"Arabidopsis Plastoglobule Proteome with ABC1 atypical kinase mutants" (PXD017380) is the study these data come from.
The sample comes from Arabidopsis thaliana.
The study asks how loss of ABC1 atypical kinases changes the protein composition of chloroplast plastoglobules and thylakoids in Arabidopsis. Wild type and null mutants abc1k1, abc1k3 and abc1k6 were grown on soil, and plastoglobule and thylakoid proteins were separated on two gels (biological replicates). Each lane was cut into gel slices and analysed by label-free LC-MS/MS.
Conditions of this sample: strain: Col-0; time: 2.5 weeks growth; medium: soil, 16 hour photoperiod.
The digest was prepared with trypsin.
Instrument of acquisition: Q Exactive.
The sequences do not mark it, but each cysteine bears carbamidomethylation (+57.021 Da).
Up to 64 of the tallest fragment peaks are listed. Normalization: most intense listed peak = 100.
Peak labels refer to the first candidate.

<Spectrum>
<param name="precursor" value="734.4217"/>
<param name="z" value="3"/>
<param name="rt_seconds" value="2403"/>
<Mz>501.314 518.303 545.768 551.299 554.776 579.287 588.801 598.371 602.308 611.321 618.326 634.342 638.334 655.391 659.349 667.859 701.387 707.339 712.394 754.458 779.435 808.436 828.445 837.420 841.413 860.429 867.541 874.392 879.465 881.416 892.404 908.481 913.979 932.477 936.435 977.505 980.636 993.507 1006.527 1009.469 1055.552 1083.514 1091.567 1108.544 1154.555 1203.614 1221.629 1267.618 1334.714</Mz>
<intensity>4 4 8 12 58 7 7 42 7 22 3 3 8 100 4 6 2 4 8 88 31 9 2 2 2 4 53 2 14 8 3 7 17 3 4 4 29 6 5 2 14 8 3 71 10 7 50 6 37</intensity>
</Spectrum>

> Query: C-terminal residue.
That is arginine (R).

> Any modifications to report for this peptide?
None to report.

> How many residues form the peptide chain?
22 residues in total.

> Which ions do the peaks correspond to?
501.314 (y(5)), 598.371 (y(6) +P), 655.391 (y(7) +G), 754.458 (y(8) +V), 867.541 (y(9) +I), 980.636 (y(10) +L), 551.299 (b(5)), 638.334 (b(6) +S), 808.436 (b(8) +IG), 879.465 (b(9) +A), 993.507 (b(10) +N), 1108.544 (b(11) +D), 554.776 (b(11)²⁺), 1221.629 (b(12) +L), 611.321 (b(12)²⁺), 1334.714 (b(13) +L), 667.859 (b(13)²⁺), 545.768 (b(11)-H2O²⁺), 1203.614 (b(12)-H2O), 602.308 (b(12)-H2O²⁺), 659.349 (b(13)-NH3²⁺)

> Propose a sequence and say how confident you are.
VQSHVSIGANDLLIVGPGVLGR 0.99

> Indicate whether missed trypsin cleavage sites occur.
Count: 0.

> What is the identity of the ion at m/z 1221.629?
That peak, m/z 1221.629, is b(12): the first 12 residues (VQSHVSIGANDL), charge 1+.

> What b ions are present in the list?
b5, b6, b8, b9, b10, b11, b12 and b13.

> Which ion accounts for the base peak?
m/z 655.391 represents y(7), namely the last 7 residues (GPGVLGR), charge 1+.